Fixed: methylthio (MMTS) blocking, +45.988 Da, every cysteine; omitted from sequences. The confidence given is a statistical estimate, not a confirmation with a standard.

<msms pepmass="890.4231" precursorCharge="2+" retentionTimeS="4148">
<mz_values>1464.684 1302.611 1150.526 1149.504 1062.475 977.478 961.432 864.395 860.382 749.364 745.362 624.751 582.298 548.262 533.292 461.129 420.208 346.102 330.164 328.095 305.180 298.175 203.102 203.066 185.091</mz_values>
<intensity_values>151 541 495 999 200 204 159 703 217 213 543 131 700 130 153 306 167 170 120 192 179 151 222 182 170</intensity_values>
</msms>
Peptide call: TTLDSLSTTDYPNSHK - confident, 99%
Modified residues: none
Formula: C75H118N20O30
Calculated monoisotopic mass: 1778.8323 Da
Precursor error: -0.4 ppm
Share of listed intensity explained: 52%
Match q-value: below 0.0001
Protein match: Chitin synthase 3 (CHS3, P29465)
Location: 670-685
Protein's organism: Saccharomyces cerevisiae
What each peak is:
* 185.091 = b2-H2O
* 203.066 = internal DS
* 203.102 = b2
* 298.175 = b3-H2O
* 330.164 = internal TLD
* 582.298 = y5
* 745.362 = y6
* 860.382 = y7
* 961.432 = y8
* 1062.475 = y9
* 1149.504 = y10
* 1464.684 = y13

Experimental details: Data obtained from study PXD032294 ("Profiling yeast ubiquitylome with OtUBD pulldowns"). Organism of origin: Saccharomyces cerevisiae. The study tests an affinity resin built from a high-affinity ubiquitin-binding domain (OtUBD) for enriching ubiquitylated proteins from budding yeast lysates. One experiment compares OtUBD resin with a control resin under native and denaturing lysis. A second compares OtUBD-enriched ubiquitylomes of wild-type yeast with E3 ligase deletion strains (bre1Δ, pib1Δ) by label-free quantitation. The sample: material: whole cell lysate, affinity pulldown eluate; medium: YPD; time: mid-exponential phase. The digestion used trypsin. These spectra were measured on Q Exactive.